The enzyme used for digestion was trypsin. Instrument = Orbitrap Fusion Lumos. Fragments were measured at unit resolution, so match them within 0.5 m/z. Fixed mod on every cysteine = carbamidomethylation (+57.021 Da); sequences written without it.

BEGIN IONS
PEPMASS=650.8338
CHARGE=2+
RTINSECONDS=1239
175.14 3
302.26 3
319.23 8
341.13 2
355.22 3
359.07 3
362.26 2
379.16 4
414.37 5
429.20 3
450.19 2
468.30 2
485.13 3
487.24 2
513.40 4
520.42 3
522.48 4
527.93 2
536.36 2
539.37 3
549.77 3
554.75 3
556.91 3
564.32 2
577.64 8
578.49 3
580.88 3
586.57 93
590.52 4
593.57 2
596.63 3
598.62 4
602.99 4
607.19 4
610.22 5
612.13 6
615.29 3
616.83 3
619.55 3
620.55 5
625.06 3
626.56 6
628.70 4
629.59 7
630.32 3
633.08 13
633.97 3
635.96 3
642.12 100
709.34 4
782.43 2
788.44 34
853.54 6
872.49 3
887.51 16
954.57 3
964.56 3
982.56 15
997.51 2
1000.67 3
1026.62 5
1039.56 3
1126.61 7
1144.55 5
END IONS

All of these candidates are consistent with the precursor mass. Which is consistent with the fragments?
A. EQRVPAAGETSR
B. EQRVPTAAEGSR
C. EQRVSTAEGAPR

B, namely EQRVPTAAEGSR. The b and y ion matches total 13 for A, 16 for B and 8 for C.

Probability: 99%
Fragment assignments: prec-H2O(2+) = 642.12, y11(2+) = 586.57, y8 = 788.44, y9 = 887.51, b9 = 982.56, y11-H2O(2+) = 577.64, y3 = 319.23, b11 = 1126.61, b8 = 853.54, b3 = 414.37, y10-NH3 = 1026.62, b4 = 513.40, a9 = 954.57, y3-NH3 = 302.26, b10 = 1039.56, y1 = 175.14, b9-H2O = 964.56, b7 = 782.43